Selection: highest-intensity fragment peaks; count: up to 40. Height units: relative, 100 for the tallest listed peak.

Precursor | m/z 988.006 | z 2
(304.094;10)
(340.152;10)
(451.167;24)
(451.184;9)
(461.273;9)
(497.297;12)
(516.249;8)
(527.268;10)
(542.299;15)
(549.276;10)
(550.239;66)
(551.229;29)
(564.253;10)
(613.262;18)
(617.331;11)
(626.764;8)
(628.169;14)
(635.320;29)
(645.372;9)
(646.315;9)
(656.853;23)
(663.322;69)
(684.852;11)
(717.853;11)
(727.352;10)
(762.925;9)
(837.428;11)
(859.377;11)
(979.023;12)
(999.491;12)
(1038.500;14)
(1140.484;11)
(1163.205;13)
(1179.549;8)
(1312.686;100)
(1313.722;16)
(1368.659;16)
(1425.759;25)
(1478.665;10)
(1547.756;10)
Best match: FC[Propionamide]EVIPGLNDTAENLLR (possible)
Measured neutral mass: 1973.997 Da
What each peak is:
| m/z | ion |
|---|---|
| 451.167 | b(3) |
| 516.249 | internal-C[Propionamide]EVI |
| 550.239 | b(4) |
| 656.853 | y(12)^2+ |
| 663.322 | b(5) |
| 762.925 | y(14)^2+ |
| 1312.686 | y(12) |
| 1425.759 | y(13) |

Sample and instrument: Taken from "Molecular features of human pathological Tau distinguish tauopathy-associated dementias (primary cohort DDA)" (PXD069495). Species of origin: Homo sapiens. Experimental condition: material: cerebral cortex; clinical group: chronic traumatic encephalopathy; extract: sarkosyl-insoluble fraction. Proteins were cut into peptides with trypsin. The measurements were made on timsTOF Pro.